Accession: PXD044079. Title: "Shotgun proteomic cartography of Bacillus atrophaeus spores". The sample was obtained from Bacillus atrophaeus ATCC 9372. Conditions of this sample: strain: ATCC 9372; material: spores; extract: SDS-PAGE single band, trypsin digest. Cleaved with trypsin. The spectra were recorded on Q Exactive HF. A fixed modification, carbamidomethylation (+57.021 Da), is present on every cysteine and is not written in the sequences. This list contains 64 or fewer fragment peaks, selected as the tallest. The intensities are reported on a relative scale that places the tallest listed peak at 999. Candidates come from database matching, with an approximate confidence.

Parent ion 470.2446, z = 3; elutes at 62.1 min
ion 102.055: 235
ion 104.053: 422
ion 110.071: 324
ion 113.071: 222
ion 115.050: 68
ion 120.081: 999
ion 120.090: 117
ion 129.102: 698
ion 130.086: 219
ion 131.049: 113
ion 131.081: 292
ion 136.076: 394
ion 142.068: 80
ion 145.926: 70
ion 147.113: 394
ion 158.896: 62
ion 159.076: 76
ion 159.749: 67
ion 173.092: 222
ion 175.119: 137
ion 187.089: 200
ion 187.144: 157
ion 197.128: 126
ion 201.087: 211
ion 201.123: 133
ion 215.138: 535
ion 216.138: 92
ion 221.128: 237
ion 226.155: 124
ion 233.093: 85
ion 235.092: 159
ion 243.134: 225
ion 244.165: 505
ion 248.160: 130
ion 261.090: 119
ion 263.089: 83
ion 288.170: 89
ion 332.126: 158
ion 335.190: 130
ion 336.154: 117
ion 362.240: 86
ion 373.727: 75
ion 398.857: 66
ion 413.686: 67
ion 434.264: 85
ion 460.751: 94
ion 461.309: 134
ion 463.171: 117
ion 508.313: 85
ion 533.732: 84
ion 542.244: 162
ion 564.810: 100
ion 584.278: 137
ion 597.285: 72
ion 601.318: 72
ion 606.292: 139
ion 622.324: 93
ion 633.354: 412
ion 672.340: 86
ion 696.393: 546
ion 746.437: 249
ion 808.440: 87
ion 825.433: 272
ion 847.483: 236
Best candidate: MMEAVTLGDVSKK
How sure: 99%
Modified residues: none
Calculated monoisotopic mass: 1407.7102 Da
Mass error: +1.3 ppm
Intensity explained: 30%
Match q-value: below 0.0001
Protein's organism: Bacillus atrophaeus
Residues whose order the peaks leave open: E3-A4, G8-D9, S11-K12
Fragment annotation: immonium E = 102.055, immonium M = 104.053, y1-H2O = 129.102, y1-NH3 = 130.086, y1 = 147.113, a2 = 235.092, b2 = 263.089, MEA internal = 332.126, y3 = 362.240, y7++ = 373.727, y4 = 461.309, b4 = 463.171, y11-H2O++ = 564.810, y6 = 633.354, y7 = 746.437, y8 = 847.483